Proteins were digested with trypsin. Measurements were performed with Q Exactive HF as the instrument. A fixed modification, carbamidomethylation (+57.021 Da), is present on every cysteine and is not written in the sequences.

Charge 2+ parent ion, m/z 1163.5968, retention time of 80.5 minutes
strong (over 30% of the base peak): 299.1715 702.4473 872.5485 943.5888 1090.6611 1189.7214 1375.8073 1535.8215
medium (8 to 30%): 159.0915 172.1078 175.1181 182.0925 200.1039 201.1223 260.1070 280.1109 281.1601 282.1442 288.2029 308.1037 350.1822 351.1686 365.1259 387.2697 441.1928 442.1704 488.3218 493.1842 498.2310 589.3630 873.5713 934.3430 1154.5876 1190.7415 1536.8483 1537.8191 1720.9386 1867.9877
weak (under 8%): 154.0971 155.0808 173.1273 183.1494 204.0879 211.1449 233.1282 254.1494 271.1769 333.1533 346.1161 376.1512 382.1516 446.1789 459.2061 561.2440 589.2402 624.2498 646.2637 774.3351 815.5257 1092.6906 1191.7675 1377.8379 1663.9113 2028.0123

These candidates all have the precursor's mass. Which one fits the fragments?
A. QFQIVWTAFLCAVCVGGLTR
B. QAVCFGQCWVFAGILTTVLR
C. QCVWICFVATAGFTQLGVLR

B, that is, QAVCFGQCWVFAGILTTVLR. Matching the b and y ions to the spectrum gives 1 for A, 20 for B and 3 for C.

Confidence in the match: firm
What each peak is: 175.1181: y1; 288.2029: y2; 387.2697: y3; 488.3218: y4; 589.3630: y5; 702.4473: y6; 815.5257: y7; 872.5485: y8; 943.5888: y9; 1090.6611: y10; 1189.7214: y11; 1375.8073: y12; 1535.8215: y13; 1663.9113: y14; 1720.9386: y15; 1867.9877: y16; 2028.0123: y17; 200.1039: b2; 299.1715: b3; 459.2061: b4; 182.0925: b2-H2O; 281.1601: b3-H2O; 282.1442: b3-NH3; 441.1928: b4-H2O; 442.1704: b4-NH3; 589.2402: b5-NH3; 646.2637: b6-NH3; 774.3351: b7-NH3; 934.3430: b8-NH3; 172.1078: a2; 271.1769: a3; 1154.5876: p-H2O^2; 173.1273: internal TV-CO; 201.1223: internal TV; 260.1070: internal VC; 280.1109: internal CF-CO; 308.1037: internal CF; 333.1533: internal FGQ; 346.1161: internal GQC; 365.1259: internal CFG; 493.1842: internal CFGQ; 159.0915: immonium W